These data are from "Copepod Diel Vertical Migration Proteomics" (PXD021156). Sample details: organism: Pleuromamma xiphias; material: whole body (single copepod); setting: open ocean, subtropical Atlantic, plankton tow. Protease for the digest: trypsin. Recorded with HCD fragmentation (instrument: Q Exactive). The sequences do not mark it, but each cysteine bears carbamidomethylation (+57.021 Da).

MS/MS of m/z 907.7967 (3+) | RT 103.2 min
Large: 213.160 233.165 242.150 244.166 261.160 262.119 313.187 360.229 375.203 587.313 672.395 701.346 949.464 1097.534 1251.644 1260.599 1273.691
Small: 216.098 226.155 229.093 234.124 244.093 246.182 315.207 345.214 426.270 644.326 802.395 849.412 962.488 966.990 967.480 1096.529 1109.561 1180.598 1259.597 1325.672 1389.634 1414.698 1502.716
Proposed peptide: VIFINNSPAVN[+0.9840]HYAAFLFDQNTPK
Match probability: 30%
Also possible: VIFINN[+0.9840]SPAVNHYAAFLFDQNTPK, probability 30%; VIFIN[+0.9840]NSPAVNHYAAFLFDQNTPK, probability 30%
The fragments leave the site open.
Precursor neutral mass: 2720.368 Da
Annotation, assuming the first: 213.160 (b2); 226.155 (y2-H2O); 244.166 (y2); 345.214 (y3); 360.229 (b3); 375.203 (int FIN); 587.313 (y5); 849.412 (y7); 962.488 (y8); 967.480 (y17^2); 1109.561 (y9); 1180.598 (y10); 1251.644 (y11); 1414.698 (y12)